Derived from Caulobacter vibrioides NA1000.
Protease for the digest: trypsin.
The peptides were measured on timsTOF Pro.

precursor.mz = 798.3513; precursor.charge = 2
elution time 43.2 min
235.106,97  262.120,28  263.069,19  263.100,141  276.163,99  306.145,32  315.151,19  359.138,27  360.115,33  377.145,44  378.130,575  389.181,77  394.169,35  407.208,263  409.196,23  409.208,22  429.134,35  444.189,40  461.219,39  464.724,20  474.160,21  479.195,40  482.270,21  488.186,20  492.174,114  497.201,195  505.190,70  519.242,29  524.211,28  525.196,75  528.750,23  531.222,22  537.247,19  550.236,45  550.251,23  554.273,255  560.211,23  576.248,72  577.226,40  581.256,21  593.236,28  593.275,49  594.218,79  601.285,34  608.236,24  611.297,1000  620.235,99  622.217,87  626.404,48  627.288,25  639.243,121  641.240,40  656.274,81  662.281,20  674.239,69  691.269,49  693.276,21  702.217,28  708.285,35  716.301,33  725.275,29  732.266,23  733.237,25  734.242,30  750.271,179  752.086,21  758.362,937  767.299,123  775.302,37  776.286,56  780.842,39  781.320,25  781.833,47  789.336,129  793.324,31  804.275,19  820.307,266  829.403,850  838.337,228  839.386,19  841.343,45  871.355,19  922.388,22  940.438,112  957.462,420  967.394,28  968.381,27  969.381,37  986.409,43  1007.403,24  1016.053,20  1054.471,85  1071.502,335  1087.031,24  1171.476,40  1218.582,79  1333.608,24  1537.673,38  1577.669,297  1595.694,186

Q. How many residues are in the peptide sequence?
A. Its length is 13 residues.

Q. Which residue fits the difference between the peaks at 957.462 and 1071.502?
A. Gap of 114.040 observed, consistent with residue mass 114.043 for asparagine (N).

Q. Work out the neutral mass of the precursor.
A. Using (m/z − 1.00728) × 2, the mass is 1594.688 Da.

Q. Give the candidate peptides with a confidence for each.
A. FDDFNQAFGFMTR
Posterior probability: 99%

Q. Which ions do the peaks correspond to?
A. {"235.106": "a2", "262.120": "FN internal", "263.100": "b2", "276.163": "y2", "360.115": "b3-H2O", "377.145": "DFN internal", "378.130": "b3", "407.208": "y3", "492.174": "DDFN internal", "497.201": "a4", "525.196": "b4", "537.247": "y4-NH3", "554.273": "y4", "593.275": "y5-H2O", "601.285": "y10-NH3++", "611.297": "y5", "622.217": "b5-NH3", "639.243": "b5", "716.301": "y12-NH3++", "750.271": "b6-NH3", "758.362": "y6", "767.299": "b6", "789.336": "parent-H2O++", "829.403": "y7", "838.337": "b7", "940.438": "y8-NH3", "957.462": "y8", "967.394": "b8-H2O", "968.381": "b8-NH3", "1054.471": "y9-NH3", "1071.502": "y9", "1171.476": "b10-H2O", "1218.582": "y10", "1333.608": "y11", "1595.694": "parent"}

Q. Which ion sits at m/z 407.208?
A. The peak at m/z 407.208 is assigned to y3, which represents the last 3 residues (MTR), charge 1+.

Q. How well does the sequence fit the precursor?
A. m/z (calc) = 798.3510; error = +0.4 ppm.

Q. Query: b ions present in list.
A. b2, b3, b4, b5, b6 and b7.